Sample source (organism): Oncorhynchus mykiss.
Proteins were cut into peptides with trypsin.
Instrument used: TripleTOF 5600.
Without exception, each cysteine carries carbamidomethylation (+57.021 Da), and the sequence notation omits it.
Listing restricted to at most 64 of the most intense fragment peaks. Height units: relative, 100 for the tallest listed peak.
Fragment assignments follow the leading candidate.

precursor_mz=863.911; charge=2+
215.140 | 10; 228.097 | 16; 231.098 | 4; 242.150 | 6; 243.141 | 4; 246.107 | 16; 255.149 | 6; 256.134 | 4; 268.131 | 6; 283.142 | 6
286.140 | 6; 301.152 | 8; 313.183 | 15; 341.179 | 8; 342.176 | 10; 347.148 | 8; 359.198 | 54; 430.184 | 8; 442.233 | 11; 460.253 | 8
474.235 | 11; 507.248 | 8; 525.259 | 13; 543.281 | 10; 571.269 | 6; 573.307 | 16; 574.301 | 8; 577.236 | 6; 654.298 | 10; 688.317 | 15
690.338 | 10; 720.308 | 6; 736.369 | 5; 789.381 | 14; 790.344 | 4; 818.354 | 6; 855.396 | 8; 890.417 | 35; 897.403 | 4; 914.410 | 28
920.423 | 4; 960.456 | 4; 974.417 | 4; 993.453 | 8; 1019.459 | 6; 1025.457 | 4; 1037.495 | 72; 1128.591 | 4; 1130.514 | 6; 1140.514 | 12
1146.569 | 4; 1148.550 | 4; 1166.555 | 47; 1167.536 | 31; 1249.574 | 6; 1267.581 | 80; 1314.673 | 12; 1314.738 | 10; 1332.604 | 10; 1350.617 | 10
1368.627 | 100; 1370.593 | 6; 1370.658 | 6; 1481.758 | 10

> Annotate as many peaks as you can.
1368.63 b(13) | 1267.58 y(11) | 1037.50 y(9) | 359.20 b(4) | 1166.56 y(10) | 890.42 y(8) | 246.11 b(3) | 573.31 y(5) | 228.10 b(3)-H2O | 688.32 y(6) | 789.38 y(7) | 442.23 b(5)-H2O | 474.24 y(4) | 543.28 b(6)-H2O | 215.14 int. TI | 342.18 y(3)-NH3 | 1350.62 b(13)-H2O | 690.34 b(7) | 855.40 p-NH3 2+ | 341.18 b(4)-H2O | 460.25 b(5) | 1249.57 y(11)-H2O | 255.15 y(2)-NH3 | 231.10 int. TE | 920.42 b(9)-H2O | 1148.55 y(10)-H2O

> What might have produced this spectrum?
1. SGTITTEFTTDVDSPR, 0.99